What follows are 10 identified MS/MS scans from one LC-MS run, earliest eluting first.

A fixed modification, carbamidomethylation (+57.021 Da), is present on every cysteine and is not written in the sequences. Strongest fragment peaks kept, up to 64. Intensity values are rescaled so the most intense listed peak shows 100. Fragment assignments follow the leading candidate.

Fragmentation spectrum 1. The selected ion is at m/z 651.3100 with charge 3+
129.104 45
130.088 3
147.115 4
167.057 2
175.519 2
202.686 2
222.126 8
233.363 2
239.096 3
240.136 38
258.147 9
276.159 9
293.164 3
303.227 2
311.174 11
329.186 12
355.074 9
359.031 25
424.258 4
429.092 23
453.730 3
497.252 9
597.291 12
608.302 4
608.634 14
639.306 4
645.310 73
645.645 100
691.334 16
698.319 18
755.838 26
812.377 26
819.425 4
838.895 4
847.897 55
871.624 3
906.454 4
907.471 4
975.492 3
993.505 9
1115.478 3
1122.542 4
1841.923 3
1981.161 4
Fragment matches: 147.115 [y1], 276.159 [y2], 691.334 [y6], 819.425 [y7], 906.454 [y8], 453.730 [y8^2], 993.505 [y9], 497.252 [y9^2], 1122.542 [y10], 597.291 [y11^2], 698.319 [y13^2], 755.838 [y14^2], 812.377 [y15^2], 847.897 [y16^2], 608.302 [y17^3], 258.147 [b2], 329.186 [b3], 838.895 [b16^2], 129.104 [y1-H2O], 130.088 [y1-NH3], 975.492 [y9-H2O], 240.136 [b2-H2O], 311.174 [b3-H2O], 424.258 [b4-H2O], 645.310 [p-H2O^3], 645.645 [p-NH3^3]
Peptide: Q(+0.98)KALDSDAESSKSQAEEK - firm
Molecular formula: C78H130N22O36; Order taken from the database: S6-D7, S13-E16

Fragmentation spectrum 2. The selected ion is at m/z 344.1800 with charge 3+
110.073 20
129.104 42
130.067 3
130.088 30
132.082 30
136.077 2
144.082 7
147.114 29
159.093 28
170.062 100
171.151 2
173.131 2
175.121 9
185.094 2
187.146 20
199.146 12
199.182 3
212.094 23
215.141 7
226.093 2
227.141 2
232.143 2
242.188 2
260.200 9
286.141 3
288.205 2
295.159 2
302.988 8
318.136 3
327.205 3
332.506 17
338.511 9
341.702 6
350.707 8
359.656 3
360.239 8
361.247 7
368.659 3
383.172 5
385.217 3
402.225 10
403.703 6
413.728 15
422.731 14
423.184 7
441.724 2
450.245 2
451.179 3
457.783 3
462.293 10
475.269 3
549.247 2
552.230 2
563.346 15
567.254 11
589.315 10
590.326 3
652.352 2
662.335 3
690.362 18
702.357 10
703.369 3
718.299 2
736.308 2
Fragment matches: 147.114 [y1], 260.200 [y2], 361.247 [y3], 462.293 [y4], 563.346 [y5], 350.707 [y6^2], 422.731 [y8^2], 129.104 [y1-H2O], 130.088 [y1-NH3], 242.188 [y2-H2O], 341.702 [y6-H2O^2], 385.217 [y7-H2O^2], 413.728 [y8-H2O^2], 338.511 [p-NH3^3], 383.172 [int(GSHT)], 110.073 [Imm-H], 159.093 [Imm-W]
Peptide: WGSHTTTLK - good
Molecular formula: C46H71N13O14; Order taken from the database: G2-S3

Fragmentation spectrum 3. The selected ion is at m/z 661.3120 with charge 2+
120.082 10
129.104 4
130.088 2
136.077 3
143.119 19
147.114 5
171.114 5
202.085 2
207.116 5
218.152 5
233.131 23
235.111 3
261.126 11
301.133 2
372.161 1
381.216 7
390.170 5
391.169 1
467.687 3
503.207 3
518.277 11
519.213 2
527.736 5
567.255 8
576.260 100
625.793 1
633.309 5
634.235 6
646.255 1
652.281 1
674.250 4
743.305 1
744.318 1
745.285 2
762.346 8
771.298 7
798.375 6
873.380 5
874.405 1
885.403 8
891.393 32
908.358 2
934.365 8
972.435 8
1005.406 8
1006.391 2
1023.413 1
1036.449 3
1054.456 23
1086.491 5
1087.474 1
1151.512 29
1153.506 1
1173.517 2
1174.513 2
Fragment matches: 147.114 [y1], 218.152 [y2], 381.216 [y3], 518.277 [y4], 633.309 [y5], 762.346 [y6], 891.393 [y7], 1054.456 [y8], 527.736 [y8^2], 1151.512 [y9], 576.260 [y9^2], 625.793 [y10^2], 171.114 [b2], 129.104 [y1-H2O], 130.088 [y1-NH3], 873.380 [y7-H2O], 1036.449 [y8-H2O], 567.255 [y9-H2O^2], 143.119 [a2], 207.116 [int(YA-CO)], 233.131 [int(PY-CO)], 235.111 [int(YA)], 261.126 [int(PY)], 301.133 [int(HY)], 372.161 [int(PYE-H2O)], 390.170 [int(PYE)], 519.213 [int(PYEE)], 771.298 [int(PYEEDH)], 136.077 [Imm-Y]
Peptide: AVPYEEDHYAK - firm
Molecular formula: C60H84N14O20; Order taken from the database: none

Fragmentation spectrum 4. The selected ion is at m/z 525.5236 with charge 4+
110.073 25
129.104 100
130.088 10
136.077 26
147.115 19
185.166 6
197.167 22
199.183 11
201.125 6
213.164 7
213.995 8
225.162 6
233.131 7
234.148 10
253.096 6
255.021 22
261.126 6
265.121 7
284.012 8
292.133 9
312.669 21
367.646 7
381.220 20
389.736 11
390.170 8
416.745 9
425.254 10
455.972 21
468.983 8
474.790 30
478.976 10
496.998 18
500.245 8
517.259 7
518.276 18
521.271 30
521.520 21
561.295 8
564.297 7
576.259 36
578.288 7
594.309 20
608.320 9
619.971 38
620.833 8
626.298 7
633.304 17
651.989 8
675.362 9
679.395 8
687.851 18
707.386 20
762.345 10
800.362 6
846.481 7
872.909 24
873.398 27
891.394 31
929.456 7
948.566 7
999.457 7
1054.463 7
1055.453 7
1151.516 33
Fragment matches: 147.115 [y1], 381.220 [y3], 518.276 [y4], 633.304 [y5], 762.345 [y6], 891.394 [y7], 1054.463 [y8], 1151.516 [y9], 576.259 [y9^2], 872.909 [y15^2], 929.456 [y16^2], 619.971 [y16^3], 389.736 [b7^2], 425.254 [b8^2], 948.566 [b9], 474.790 [b9^2], 129.104 [y1-H2O], 130.088 [y1-NH3], 201.125 [y2-NH3], 225.162 [b2-NH3], 416.745 [b8-NH3^2], 521.271 [p-NH3^4], 233.131 [int(PY-CO)], 253.096 [int(DH)], 261.126 [int(PY)], 390.170 [int(PYE)], 110.073 [Imm-H], 136.077 [Imm-Y], 521.520 [p-NH3^4 iso1]
Peptide: KILGQTHAVPYEEDHYAK - firm
Molecular formula: C95H143N25O29; Order taken from the database: K1-I2, G4-H7, Y16-A17

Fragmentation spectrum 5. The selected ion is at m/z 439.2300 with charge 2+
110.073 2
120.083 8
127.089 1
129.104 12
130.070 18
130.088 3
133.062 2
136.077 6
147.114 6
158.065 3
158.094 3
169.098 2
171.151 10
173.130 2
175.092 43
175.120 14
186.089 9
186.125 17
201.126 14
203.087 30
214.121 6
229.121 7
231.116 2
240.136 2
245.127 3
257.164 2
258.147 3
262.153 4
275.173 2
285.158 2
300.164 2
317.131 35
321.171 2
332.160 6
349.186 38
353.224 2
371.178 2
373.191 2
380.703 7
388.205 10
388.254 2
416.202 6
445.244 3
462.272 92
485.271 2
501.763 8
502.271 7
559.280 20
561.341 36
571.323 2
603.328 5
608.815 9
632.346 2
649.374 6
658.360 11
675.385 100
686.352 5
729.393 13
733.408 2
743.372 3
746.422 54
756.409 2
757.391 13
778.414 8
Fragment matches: 175.120 [y1], 262.153 [y2], 349.186 [y3], 462.272 [y4], 561.341 [y5], 675.385 [y6], 746.422 [y7], 203.087 [b2], 317.131 [b3], 416.202 [b4], 158.094 [y1-NH3], 245.127 [y2-NH3], 332.160 [y3-NH3], 445.244 [y4-NH3], 658.360 [y6-NH3], 729.393 [y7-NH3], 175.092 [a2], 388.205 [a4], 173.130 [int(LS-CO)], 186.089 [int(AN)], 186.125 [int(NV-CO)], 201.126 [int(LS)], 214.121 [int(NV)], 285.158 [int(ANV)]
Peptide: MANVLSSR - good
Molecular formula: C35H64N12O12S; Order taken from the database: none

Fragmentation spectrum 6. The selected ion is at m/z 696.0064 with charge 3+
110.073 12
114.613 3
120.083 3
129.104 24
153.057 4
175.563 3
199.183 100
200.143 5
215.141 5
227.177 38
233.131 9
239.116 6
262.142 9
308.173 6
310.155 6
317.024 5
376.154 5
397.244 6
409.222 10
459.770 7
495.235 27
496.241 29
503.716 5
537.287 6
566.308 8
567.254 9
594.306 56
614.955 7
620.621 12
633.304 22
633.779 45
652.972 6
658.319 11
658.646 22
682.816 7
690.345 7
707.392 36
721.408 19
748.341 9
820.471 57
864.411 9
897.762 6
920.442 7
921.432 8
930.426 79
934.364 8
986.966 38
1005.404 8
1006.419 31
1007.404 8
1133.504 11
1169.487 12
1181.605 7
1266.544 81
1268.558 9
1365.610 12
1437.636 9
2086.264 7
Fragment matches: 262.142 [y2], 496.241 [y4], 633.304 [y5], 748.341 [y6], 1006.419 [y8], 503.716 [y8^2], 1169.487 [y9], 1266.544 [y10], 633.779 [y10^2], 1365.610 [y11], 930.426 [y16^2], 620.621 [y16^3], 986.966 [y17^2], 227.177 [b2], 721.408 [b7], 820.471 [b8], 921.432 [y16-H2O^2], 199.183 [a2], 200.143 [int(AK)], 239.116 [int(TH)], 308.173 [int(HAV)], 310.155 [int(THA)], 409.222 [int(THAV)], 110.073 [Imm-H]
Peptide: ILGQTHAVPYEEDHYAKD - firm
Molecular formula: C93H136N24O31; Order taken from the database: G3-A7, Y15-A16, K17-D18

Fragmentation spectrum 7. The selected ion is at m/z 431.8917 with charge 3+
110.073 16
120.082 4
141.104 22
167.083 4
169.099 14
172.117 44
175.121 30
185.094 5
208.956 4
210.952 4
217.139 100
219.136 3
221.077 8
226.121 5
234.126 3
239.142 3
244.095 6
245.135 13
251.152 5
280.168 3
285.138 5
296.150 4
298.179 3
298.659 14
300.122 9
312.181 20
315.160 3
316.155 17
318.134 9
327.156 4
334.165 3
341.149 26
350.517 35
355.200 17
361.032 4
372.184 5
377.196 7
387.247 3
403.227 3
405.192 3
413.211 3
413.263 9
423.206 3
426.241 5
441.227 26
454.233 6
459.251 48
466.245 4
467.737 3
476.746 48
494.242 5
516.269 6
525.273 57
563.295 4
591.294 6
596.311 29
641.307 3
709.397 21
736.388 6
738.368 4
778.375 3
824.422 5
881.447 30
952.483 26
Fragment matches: 175.121 [y1], 312.181 [y2], 459.251 [y3], 596.311 [y4], 298.659 [y4^2], 709.397 [y5], 355.200 [y5^2], 824.422 [y6], 881.447 [y7], 441.227 [y7^2], 952.483 [y8], 476.746 [y8^2], 525.273 [y9^2], 350.517 [y9^3], 245.135 [b2], 467.737 [y8-H2O^2], 516.269 [y9-H2O^2], 217.139 [a2], 141.104 [int(PA-CO)], 169.099 [int(PA)], 226.121 [int(PAG)], 244.095 [int(AGD)], 251.152 [int(LH)], 285.138 [int(HF)], 341.149 [int(PAGD)], 423.206 [int(GDLH)], 454.233 [int(PAGDL)], 591.294 [int(PAGDLH)], 110.073 [Imm-H], 120.082 [Imm-F]
Peptide: MLPAGDLHFHR - firm
Molecular formula: C58H88N18O14S; Order taken from the database: M1-L2

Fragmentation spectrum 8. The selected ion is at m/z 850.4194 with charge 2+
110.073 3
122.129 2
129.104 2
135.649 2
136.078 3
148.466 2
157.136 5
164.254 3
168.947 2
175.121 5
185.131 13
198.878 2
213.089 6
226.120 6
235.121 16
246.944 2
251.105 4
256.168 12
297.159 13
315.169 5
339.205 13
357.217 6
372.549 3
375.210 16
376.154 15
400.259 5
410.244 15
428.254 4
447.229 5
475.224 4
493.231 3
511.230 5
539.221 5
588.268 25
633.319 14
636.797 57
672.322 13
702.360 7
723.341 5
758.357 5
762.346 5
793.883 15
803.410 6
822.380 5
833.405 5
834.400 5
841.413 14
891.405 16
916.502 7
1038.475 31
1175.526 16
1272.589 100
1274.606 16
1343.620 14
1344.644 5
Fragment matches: 175.121 [y1], 633.319 [y5], 891.405 [y7], 1038.475 [y8], 1175.526 [y9], 588.268 [y9^2], 1272.589 [y10], 636.797 [y10^2], 1343.620 [y11], 672.322 [y11^2], 758.357 [y13^2], 793.883 [y14^2], 185.131 [b2], 256.168 [b3], 357.217 [b4], 428.254 [b5], 511.230 [y8-NH3^2], 339.205 [b4-H2O], 410.244 [b5-H2O], 157.136 [a2], 400.259 [a5], 841.413 [p-H2O^2], 235.121 [int(PH)], 315.169 [int(AATA)], 110.073 [Imm-H]
Peptide: LAATAPHFEESWGQR - firm
Molecular formula: C76H110N22O23; Order taken from the database: S11-Q14

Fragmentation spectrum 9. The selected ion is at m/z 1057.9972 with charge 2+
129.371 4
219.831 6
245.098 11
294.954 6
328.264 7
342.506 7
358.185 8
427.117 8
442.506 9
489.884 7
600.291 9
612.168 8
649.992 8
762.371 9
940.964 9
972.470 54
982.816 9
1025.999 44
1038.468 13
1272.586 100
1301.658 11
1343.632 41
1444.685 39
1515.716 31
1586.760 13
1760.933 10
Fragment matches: 762.371 [y6], 1038.468 [y8], 1272.586 [y10], 1343.632 [y11], 1444.685 [y12], 1515.716 [y13], 1586.760 [y14], 972.470 [y17^2], 600.291 [b6], 1025.999 [p-CH4SO^2], 245.098 [int(PM(+15.99))], 358.185 [int(PM(+15.99)L)]
Peptide: GNPM(+15.99)LAATAPHFEESWGQR - good
Molecular formula: C92H135N27O29S; Order taken from the database: G1-N2, P3-L5, P10-H11, F12-E13, E14-R19

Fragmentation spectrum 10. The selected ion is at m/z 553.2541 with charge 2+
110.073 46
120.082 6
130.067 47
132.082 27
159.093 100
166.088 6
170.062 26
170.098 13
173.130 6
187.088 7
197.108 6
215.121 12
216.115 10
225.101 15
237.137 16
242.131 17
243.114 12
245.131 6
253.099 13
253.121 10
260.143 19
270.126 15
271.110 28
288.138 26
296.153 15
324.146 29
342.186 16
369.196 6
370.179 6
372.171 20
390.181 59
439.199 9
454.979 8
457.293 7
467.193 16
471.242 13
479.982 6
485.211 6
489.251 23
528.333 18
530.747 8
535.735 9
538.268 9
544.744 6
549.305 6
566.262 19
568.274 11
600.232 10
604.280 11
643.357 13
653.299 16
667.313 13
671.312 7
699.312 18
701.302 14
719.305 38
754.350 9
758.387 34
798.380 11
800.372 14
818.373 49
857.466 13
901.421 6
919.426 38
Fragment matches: 166.088 [y1], 253.121 [y2], 390.181 [y3], 489.251 [y4], 245.131 [y4^2], 604.280 [y5], 719.305 [y6], 818.373 [y7], 919.426 [y8], 288.138 [b2], 372.171 [y3-H2O], 471.242 [y4-H2O], 701.302 [y6-H2O], 800.372 [y7-H2O], 901.421 [y8-H2O], 270.126 [b2-H2O], 369.196 [b3-H2O], 260.143 [a2], 544.744 [p-NH3^2], 225.101 [int(HS)], 237.137 [int(VH)], 439.199 [int(DVHS)], 467.193 [int(DDVH)], 110.073 [Imm-H], 120.082 [Imm-F], 159.093 [Imm-W]
Peptide: WTVDDVHSF - firm
Molecular formula: C51H68N12O16; Order taken from the database: none

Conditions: Source organism: Homo sapiens. MS/MS fragmentation: HCD.